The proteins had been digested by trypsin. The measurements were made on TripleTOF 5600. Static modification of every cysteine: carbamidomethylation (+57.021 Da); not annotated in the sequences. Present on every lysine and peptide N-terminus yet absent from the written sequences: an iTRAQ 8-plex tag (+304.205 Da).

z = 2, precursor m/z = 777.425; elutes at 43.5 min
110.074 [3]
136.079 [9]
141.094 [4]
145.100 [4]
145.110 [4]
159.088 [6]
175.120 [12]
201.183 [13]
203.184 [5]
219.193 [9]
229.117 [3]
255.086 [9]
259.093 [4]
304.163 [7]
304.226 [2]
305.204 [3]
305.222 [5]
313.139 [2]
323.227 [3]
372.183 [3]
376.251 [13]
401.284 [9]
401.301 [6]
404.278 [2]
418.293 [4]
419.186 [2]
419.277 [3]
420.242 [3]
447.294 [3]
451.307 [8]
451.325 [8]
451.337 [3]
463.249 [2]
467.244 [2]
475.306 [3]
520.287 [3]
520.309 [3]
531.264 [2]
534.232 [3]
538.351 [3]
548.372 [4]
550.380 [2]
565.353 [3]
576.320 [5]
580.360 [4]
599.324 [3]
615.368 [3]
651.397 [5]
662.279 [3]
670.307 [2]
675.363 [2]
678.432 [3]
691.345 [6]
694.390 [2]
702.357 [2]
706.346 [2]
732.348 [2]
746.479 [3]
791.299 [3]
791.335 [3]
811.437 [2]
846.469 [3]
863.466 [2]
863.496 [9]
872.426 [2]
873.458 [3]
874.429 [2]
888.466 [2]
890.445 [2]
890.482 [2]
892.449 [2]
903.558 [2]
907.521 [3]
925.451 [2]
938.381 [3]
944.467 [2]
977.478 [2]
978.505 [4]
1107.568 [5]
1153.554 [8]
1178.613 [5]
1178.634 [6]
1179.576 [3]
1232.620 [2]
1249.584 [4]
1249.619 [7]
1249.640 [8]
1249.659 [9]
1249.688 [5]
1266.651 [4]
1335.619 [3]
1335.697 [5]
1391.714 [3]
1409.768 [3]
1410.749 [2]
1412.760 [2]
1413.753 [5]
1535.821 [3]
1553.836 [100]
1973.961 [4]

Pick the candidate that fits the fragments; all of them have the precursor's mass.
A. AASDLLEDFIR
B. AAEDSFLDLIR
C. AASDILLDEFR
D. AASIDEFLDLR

B; AAEDSFLDLIR. b and y ion matches: 6 for A, 12 for B, 5 for C and 6 for D.

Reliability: very strong
Peaks accounted for:
| m/z | ion |
|---|---|
| 175.120 | y1 |
| 376.251 | b1 |
| 401.284 | y3 |
| 447.294 | b2 |
| 576.320 | b3 |
| 691.345 | b4 |
| 846.469 | y7-NH3 |
| 863.496 | y7 |
| 925.451 | b6 |
| 1107.568 | y9 |
| 1153.554 | b8 |
| 1178.613 | y10 |
| 1266.651 | b9 |
| 1553.836 | prec |